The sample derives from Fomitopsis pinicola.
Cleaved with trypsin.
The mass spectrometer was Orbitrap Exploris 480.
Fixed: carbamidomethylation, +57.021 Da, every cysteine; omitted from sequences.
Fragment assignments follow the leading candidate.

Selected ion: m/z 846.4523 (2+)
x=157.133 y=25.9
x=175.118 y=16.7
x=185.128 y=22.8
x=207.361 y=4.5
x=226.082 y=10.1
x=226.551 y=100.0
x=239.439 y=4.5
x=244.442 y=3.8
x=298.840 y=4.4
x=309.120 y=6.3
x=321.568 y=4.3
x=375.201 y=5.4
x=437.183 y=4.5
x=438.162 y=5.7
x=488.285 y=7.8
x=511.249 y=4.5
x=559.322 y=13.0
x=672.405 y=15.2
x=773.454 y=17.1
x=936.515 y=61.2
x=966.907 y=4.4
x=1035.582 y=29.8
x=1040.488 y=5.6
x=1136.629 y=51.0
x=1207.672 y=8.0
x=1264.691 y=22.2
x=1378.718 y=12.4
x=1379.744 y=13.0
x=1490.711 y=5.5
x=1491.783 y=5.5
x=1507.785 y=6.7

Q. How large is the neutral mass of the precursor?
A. 1690.890 Da, the result of (m/z minus 1.00728) times 2.

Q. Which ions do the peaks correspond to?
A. 175.118 = y(1) | 375.201 = y(3) | 488.285 = y(4) | 559.322 = y(5) | 672.405 = y(6) | 773.454 = y(7) | 936.515 = y(8) | 1035.582 = y(9) | 1136.629 = y(10) | 1207.672 = y(11) | 1264.691 = y(12) | 1378.718 = y(13) | 1507.785 = y(14) | 185.128 = b(2) | 157.133 = a(2)

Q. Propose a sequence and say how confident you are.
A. ALENGATVYTLALAER (99%)